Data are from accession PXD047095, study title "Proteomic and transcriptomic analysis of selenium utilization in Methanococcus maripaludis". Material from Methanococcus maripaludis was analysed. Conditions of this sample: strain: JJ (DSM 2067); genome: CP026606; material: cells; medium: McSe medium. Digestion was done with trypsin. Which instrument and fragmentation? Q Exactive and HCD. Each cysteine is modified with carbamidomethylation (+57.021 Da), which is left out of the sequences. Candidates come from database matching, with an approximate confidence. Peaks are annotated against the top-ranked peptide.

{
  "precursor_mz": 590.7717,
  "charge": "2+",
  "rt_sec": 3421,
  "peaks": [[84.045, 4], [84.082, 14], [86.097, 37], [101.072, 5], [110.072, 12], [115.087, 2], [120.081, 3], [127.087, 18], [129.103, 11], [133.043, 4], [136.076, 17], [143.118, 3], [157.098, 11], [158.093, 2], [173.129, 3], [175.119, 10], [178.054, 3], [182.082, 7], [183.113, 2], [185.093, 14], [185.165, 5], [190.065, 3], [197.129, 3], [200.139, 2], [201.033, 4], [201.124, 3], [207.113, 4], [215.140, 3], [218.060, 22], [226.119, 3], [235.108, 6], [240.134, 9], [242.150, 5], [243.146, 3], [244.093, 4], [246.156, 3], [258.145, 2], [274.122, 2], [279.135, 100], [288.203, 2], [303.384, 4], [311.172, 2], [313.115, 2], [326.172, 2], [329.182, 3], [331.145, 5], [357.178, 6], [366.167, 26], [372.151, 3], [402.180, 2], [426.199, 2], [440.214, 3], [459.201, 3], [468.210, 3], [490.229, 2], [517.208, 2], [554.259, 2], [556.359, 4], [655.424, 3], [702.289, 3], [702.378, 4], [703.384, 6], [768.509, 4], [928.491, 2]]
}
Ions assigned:
immonium Q-17 84.045
immonium L/I 86.097
immonium Q 101.072
immonium C(cam) 133.043
immonium Y 136.076
internal-SP-28 157.098
internal-IS-28 173.129
y1 182.082
internal-IS-18 183.113
internal-SP 185.093
a2 190.065
internal-IS 201.124
b2 218.060
internal-GIS-18 240.134
internal-LQ 242.150
internal-QD 244.093
internal-GIS 258.145
internal-CL 274.122
y2 279.135
internal-AGIS 329.182
b3 331.145
internal-LQD 357.178
y3 366.167
internal-QDAG 372.151
internal-CLQ 402.180
b4 459.201
internal-CLQD 517.208
b7 702.289
ID: GCLQDAGISPY [0.99]
Theoretical neutral mass: 1179.5230 Da
Precursor error: +4.9 ppm
Intensity explained: 65%
Bonds covered: 7 of 10
Protein match: H(2)/formate:CoB-CoM heterodisulfide,ferredoxin reductase subunit A (hdrA, Q6LWL2)
Location: 82-92
Protein's organism: Methanococcus maripaludis
Termini: one end was not made by the enzyme
Residues the ladder does not order: G1-C2, D5-G7